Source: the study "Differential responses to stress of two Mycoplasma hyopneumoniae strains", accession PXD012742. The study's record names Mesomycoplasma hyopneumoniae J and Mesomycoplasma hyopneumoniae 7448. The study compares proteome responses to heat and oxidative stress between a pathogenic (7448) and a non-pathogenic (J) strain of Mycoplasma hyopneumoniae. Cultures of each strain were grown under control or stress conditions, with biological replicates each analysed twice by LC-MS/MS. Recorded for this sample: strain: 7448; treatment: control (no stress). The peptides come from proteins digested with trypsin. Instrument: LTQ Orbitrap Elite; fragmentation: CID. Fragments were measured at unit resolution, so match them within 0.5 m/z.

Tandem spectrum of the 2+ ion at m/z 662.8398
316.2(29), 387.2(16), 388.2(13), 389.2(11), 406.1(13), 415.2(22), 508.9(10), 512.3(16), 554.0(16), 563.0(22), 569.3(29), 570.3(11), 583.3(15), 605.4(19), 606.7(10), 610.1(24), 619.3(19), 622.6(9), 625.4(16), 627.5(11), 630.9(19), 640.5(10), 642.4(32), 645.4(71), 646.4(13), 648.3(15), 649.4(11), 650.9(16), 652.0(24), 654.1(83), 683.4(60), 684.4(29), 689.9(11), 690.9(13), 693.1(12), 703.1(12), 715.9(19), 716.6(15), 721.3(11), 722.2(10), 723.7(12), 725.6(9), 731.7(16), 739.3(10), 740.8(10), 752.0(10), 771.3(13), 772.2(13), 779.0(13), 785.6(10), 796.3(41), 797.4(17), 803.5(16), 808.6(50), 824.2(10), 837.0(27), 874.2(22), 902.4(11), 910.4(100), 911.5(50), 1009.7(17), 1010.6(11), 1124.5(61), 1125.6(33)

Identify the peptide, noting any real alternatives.
SIDVNLNYQMK
Assignment confidence: 99%

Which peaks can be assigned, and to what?
mz,ion
316.2,b3
387.2,a4
406.1,y3
415.2,b4
512.3,b5-NH3
563.0,y9 2+
569.3,y4
570.3,y4 isotope
625.4,b6-NH3
642.4,b6
654.1,parent-H2O 2+
683.4,y5
684.4,y5 isotope
796.3,y6
797.4,y6 isotope
902.4,b8-NH3
910.4,y7
911.5,y7 isotope
1009.7,y8
1010.6,y8 isotope
1124.5,y9
1125.6,y9 isotope

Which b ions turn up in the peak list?
b3, b4 and b6.

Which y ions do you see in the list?
y3, y4, y5, y6, y7, y8 and y9.

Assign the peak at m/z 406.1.
Ion: y3. m/z: 406.1. Corresponds to the last 3 residues (QMK), charge 1+.

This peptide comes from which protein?
XAA-PRO aminopeptidase (pepP, Q4A929, Mesomycoplasma hyopneumoniae), residues 157 to 167.